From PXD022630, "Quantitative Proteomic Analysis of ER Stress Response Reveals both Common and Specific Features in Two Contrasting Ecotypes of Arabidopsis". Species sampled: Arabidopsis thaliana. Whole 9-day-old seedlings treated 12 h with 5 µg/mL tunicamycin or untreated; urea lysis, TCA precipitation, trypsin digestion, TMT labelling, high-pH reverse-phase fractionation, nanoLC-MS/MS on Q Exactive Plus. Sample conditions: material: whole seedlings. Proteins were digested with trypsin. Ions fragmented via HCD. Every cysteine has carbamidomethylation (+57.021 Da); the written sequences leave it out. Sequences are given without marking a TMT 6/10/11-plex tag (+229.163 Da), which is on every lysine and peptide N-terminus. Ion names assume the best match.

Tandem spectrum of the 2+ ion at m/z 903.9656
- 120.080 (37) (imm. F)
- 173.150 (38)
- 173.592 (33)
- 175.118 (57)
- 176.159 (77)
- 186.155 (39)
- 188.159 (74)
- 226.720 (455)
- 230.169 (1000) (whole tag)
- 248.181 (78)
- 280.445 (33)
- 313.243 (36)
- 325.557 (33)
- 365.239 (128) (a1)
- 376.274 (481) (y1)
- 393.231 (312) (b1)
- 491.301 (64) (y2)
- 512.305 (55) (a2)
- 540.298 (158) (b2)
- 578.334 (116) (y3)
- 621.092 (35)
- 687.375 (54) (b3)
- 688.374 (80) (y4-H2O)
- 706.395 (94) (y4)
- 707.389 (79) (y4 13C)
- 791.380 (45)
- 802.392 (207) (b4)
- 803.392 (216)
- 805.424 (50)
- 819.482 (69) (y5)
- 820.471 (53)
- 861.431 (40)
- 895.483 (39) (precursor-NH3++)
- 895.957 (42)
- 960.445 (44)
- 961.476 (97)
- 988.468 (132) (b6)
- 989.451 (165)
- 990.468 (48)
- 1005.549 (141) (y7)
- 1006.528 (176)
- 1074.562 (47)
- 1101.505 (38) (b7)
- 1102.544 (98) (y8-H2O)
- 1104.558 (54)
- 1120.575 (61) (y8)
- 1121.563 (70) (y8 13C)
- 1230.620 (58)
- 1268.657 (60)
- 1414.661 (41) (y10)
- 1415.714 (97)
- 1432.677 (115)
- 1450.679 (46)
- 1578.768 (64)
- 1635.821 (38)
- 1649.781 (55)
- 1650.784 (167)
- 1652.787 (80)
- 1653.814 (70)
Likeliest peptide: YFFDGEIQSDK (near certain, 99%)
Chemical formula: C78[13C]8H125N15[15N]2O25
Error: -4.2 ppm
Matched intensity: 55%
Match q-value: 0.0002
Residues the ladder does not order: G5-E6